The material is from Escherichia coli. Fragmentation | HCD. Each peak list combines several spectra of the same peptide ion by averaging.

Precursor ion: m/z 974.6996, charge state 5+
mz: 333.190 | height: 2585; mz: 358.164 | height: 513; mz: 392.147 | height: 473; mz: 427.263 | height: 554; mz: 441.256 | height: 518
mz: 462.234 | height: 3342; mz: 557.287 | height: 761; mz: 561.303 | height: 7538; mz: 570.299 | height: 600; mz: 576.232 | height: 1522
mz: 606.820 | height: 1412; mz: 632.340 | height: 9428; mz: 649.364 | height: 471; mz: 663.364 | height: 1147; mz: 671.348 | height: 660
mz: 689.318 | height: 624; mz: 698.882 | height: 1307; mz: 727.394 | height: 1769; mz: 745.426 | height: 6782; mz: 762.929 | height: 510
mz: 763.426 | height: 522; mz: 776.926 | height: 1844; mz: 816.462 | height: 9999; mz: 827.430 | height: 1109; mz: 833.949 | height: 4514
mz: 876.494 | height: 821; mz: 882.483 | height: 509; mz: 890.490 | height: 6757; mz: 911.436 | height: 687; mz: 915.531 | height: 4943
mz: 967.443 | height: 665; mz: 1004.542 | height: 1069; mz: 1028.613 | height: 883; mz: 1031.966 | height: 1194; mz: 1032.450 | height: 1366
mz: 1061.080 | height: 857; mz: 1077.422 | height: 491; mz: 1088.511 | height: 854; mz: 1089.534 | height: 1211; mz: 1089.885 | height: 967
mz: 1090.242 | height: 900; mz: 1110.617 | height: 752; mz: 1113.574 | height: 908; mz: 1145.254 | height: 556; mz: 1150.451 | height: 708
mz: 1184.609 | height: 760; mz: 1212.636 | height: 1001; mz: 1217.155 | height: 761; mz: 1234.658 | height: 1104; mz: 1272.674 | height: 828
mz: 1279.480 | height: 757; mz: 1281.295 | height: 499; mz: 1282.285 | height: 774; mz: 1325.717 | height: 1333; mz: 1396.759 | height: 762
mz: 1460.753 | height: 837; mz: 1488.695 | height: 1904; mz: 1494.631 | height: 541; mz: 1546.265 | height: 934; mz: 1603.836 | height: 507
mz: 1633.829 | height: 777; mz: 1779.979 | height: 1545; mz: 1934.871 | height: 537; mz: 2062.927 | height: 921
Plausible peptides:
1) IVVDKEHYEVIAGVNIPMLVETLMARDDDPSFDELVALAVETGR 99%
Monoisotopic mass: 4868.4616 Da | Share of listed intensity explained: 78% | Protein: PTS system mannose-specific EIIAB component (manX, P69797) | Residues: 80-123 | Order not shown by the fragments: I1-D4, K5-E9, P17-M18, E21-D29, P30-F32, D33-E34, T42-R44
Peaks accounted for:
mz: 333.190 | height: 2585 | id: y3+; mz: 358.164 | height: 513 | id: int. DEL; mz: 392.147 | height: 473 | id: int. FDE; mz: 427.263 | height: 554 | id: b4+; mz: 441.256 | height: 518 | id: int. PMLV
mz: 462.234 | height: 3342 | id: y4+; mz: 557.287 | height: 761 | id: b9++; mz: 561.303 | height: 7538 | id: y5+; mz: 570.299 | height: 600 | id: int. PMLVE; mz: 576.232 | height: 1522 | id: int. PSFDE
mz: 606.820 | height: 1412 | id: b10++; mz: 632.340 | height: 9428 | id: y6+; mz: 649.364 | height: 471 | id: ?; mz: 663.364 | height: 1147 | id: b11++; mz: 671.348 | height: 660 | id: int. PMLVET
mz: 689.318 | height: 624 | id: int. PSFDEL; mz: 698.882 | height: 1307 | id: b12++; mz: 727.394 | height: 1769 | id: b13++; mz: 745.426 | height: 6782 | id: y7+; mz: 762.929 | height: 510 | id: ?
mz: 763.426 | height: 522 | id: ?; mz: 776.926 | height: 1844 | id: b14++; mz: 816.462 | height: 9999 | id: y8+; mz: 827.430 | height: 1109 | id: ?; mz: 833.949 | height: 4514 | id: b15++
mz: 876.494 | height: 821 | id: ?; mz: 882.483 | height: 509 | id: ?; mz: 890.490 | height: 6757 | id: b16++; mz: 911.436 | height: 687 | id: ?; mz: 915.531 | height: 4943 | id: y9+
mz: 967.443 | height: 665 | id: ?; mz: 1004.542 | height: 1069 | id: b18++; mz: 1028.613 | height: 883 | id: y10+; mz: 1031.966 | height: 1194 | id: ?; mz: 1032.450 | height: 1366 | id: ?
mz: 1061.080 | height: 857 | id: b19++; mz: 1077.422 | height: 491 | id: ?; mz: 1088.511 | height: 854 | id: ?; mz: 1089.534 | height: 1211 | id: ?; mz: 1089.885 | height: 967 | id: ?
mz: 1090.242 | height: 900 | id: ?; mz: 1110.617 | height: 752 | id: b20++; mz: 1113.574 | height: 908 | id: b9+; mz: 1145.254 | height: 556 | id: ?; mz: 1150.451 | height: 708 | id: ?
mz: 1184.609 | height: 760 | id: ?; mz: 1212.636 | height: 1001 | id: b10+; mz: 1217.155 | height: 761 | id: b22-NH3++; mz: 1234.658 | height: 1104 | id: ?; mz: 1272.674 | height: 828 | id: y12+
mz: 1279.480 | height: 757 | id: ?; mz: 1281.295 | height: 499 | id: b34+++; mz: 1282.285 | height: 774 | id: ?; mz: 1325.717 | height: 1333 | id: b11+; mz: 1396.759 | height: 762 | id: b12+
mz: 1460.753 | height: 837 | id: ?; mz: 1488.695 | height: 1904 | id: ?; mz: 1494.631 | height: 541 | id: ?; mz: 1546.265 | height: 934 | id: ?; mz: 1603.836 | height: 507 | id: y15+
mz: 1633.829 | height: 777 | id: b29++; mz: 1779.979 | height: 1545 | id: b16+; mz: 1934.871 | height: 537 | id: ?; mz: 2062.927 | height: 921 | id: ?